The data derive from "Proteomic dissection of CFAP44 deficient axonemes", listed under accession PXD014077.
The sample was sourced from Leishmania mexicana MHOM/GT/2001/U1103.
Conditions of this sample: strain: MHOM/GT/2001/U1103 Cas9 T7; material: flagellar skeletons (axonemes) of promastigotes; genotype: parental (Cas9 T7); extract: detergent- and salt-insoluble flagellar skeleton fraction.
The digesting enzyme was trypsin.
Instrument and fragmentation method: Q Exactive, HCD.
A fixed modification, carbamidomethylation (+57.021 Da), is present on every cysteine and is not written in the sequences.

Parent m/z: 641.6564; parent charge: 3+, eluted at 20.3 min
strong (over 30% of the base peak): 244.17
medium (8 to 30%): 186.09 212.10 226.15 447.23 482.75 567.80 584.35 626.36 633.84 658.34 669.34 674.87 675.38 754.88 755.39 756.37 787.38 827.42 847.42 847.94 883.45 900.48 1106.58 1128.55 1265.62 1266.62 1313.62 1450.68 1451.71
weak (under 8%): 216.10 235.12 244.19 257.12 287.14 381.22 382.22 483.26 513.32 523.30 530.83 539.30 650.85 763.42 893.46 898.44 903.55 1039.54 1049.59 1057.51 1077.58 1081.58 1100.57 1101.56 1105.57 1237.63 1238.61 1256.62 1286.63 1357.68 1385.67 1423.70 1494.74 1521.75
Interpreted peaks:
244.17	y2
381.22	y3
523.30	y5
903.55	y9
674.87	y13^2
754.88	y14^2
847.42	y16^2
287.14	b4
226.15	y2-18
212.10	b3-18
216.10	internal-SAG
257.12	internal-AGQ
755.39	y14^2 iso1
Likeliest peptide: ASAGQCSSDRPLAVAAHPK
Confidence: highly likely, 90%
Runners-up: none in contention
Modified residues: only the fixed ones
Precursor error: +2.4 ppm
Explained intensity: 34%
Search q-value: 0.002
Protein's organism: Leishmania mexicana
Observed mass: 1921.947 Da
Probable co-eluting peptide: VQRLEHFAQR, charge 2, m/z 642.35; its peaks: b5 626.36, y5 658.34, b6 763.42, y6 787.38